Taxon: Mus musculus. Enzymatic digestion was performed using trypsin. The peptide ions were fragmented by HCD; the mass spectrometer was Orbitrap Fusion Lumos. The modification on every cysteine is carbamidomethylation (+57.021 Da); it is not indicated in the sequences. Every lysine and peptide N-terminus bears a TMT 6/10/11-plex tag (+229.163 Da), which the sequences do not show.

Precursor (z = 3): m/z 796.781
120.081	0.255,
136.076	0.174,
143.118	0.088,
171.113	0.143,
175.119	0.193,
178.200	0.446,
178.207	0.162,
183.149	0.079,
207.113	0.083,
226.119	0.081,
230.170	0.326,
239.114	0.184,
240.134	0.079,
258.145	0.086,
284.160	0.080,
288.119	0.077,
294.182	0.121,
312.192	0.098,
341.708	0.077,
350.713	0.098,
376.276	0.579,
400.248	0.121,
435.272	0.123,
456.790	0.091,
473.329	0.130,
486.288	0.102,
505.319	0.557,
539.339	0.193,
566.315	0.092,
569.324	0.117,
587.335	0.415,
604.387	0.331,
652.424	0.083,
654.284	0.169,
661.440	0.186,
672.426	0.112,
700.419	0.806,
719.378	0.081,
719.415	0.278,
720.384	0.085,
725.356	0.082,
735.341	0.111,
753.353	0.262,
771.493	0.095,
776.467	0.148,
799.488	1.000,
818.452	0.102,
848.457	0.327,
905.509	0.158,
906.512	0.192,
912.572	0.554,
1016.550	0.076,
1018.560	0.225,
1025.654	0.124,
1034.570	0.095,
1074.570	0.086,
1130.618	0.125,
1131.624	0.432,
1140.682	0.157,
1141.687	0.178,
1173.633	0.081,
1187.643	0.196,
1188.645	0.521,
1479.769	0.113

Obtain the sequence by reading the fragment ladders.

Precursor at m/z 796.781 and 3+, hence neutral mass 2387.321 Da.

Reading the y ions from the C-terminus, with water plus a proton (19.018) as the start:
y1 376.276: +357.258 = K(+229.16)
y2 505.319: +129.043 = E
y3 604.387: +99.068 = V
y4 719.415: +115.028 = D
y5 848.457: +129.042 = E
y7 1018.560: +170.103 = perhaps A + V, or G + L/I (order unknown)
Step from the final y ion to the whole peptide (MH+): 1369.77 = an unread stretch

b-ion ladder, read starting at the N-terminus, from a single proton (1.007):
b ion 486.288: +485.281 = possibly Q + Q, after taking off the terminal +229.16
b ion 587.335: +101.047 = T
b ion 700.419: +113.084 = L/I
b ion 799.488: +99.069 = V
b ion 912.572: +113.084 = L/I
b ion 1025.654: +113.082 = L/I
b ion 1140.682: +115.028 = D

b 1140.682 plus y 1018.560 differs from the neutral mass plus two protons by 230.09 = perhaps E + T, or M + V (order unknown)

Sequence with mass gaps: [485.281]TLVLLD[230.09][170.103]EDVEK. L is written for L/I.

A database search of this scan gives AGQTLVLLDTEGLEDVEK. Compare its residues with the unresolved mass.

485.281 = (+229.16)-AGQ (calculated 485.280)
230.09 = TE (calculated 230.090)
170.103 = GL (calculated 170.106)
The peptide's calculated mass is 2387.320 Da.

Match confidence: 99%
Fragment matches:
b6 799.488
b5 700.419
y1 376.276
y2 505.319
b7 912.572
b4 587.335
y3 604.387
y5 848.457
cleaved tag 230.170
y4 719.415
y7 1018.560
b9 isotope 1141.687
b9 1140.682
int. GL 171.113
b8 1025.654
y3-NH3^2 294.182
b4-H2O 569.324
a5 672.426
b3 486.288
a6 771.493
int. GL-CO 143.118
int. TEG 288.119